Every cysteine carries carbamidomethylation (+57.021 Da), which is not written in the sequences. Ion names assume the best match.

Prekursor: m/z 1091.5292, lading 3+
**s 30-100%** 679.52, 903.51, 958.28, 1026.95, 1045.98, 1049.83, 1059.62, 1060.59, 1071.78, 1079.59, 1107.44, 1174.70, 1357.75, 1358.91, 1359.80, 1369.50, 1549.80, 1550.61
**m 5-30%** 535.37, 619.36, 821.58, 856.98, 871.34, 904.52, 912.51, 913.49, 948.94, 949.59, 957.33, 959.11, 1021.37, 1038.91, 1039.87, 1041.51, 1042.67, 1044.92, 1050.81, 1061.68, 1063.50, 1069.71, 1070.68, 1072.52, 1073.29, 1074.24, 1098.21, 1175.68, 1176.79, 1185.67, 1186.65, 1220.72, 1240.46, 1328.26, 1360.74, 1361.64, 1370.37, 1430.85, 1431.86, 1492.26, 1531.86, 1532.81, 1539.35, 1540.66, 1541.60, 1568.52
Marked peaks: 535.37 b6; 619.36 y5; 679.52 b13^2; 903.51 y8; 904.52 y8 isotope; 949.59 b9 or y19-H2O^2; 1026.95 y30^3; 1044.92 y21^2; 1045.98 y31^3; 1059.62 y10; 1060.59 y10 isotope; 1107.44 b22^2; 1174.70 y11; 1175.68 y11 isotope; 1185.67 b11 or b24^2; 1357.75 b13; 1358.91 b13 isotope; 1359.80 y13; 1360.74 y13 isotope; 1369.50 y26^2; 1430.85 y14; 1431.86 y14 isotope; 1492.26 b30^2; 1531.86 y15; 1532.81 y15 isotope; 1549.80 b31^2; 1568.52 y31^2
Peptide: HGGPADEERHVGDLGN(+0.98)VTAGKDGVANVSIEDR
Estimated probability: 0.55
Other possibilities: HGGPADEER(+0.98)HVGDLGNVTAGKDGVANVSIEDR - 0.05; another sequence or form - 0.40
Localization is not certain.
Precursor neutral mass: 3271.566 Da

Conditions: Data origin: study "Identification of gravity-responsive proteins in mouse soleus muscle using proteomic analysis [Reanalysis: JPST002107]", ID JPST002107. Sample organism: Mus musculus. The digest was prepared with trypsin. The mass spectrometer used was LTQ Orbitrap Elite, with CID as the fragmentation method. Expect fragment mass errors of up to 0.5 m/z.